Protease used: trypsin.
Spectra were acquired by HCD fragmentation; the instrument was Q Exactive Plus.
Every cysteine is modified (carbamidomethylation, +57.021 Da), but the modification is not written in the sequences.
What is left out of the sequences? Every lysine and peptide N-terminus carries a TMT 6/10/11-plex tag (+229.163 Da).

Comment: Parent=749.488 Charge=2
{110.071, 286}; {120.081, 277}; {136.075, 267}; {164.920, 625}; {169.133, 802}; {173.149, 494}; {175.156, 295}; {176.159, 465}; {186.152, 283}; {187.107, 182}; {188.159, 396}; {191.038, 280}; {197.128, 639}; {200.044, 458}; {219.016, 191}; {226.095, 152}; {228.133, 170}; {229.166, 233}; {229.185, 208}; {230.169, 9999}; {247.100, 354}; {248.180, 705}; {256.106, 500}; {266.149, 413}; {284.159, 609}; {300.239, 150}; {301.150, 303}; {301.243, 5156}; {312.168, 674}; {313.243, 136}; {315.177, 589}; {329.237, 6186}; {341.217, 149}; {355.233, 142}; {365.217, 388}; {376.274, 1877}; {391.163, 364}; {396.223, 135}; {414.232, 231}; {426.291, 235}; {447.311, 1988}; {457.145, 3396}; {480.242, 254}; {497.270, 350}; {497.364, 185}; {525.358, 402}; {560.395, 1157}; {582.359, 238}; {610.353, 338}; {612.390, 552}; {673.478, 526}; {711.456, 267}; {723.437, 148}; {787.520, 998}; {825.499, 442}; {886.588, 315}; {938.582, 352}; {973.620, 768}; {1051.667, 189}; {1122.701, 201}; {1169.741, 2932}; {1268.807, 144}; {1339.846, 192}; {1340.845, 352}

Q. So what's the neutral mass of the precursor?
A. Result 1496.961 Da; calc: (m/z − 1.00728) × 2.

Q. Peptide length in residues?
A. Number of residues: 10.

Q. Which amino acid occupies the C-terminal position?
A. K, lysine.

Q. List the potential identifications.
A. VPVSVNLLAK
Match confidence: 99%

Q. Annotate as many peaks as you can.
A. 376.274 is y1, 447.311 is y2, 560.395 is y3, 673.478 is y4, 787.520 is y5, 886.588 is y6, 973.620 is y7, 1169.741 is y9, 329.237 is b1, 426.291 is b2, 525.358 is b3, 612.390 is b4, 711.456 is b5, 825.499 is b6, 938.582 is b7, 1051.667 is b8, 1122.701 is b9, 301.243 is a1, 497.364 is a3, 169.133 is int. PV-CO, 187.107 is int. VS, 197.128 is int. PV, 228.133 is int. NL, 266.149 is int. PVS-H2O, 284.159 is int. PVS, 301.150 is int. SVN, 341.217 is int. NLL, 414.232 is int. SVNL, 497.270 is int. PVSVN, 610.353 is int. PVSVNL, 230.169 is intact tag

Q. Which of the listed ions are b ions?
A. b1, b2, b3, b4, b5, b6, b7, b8 and b9.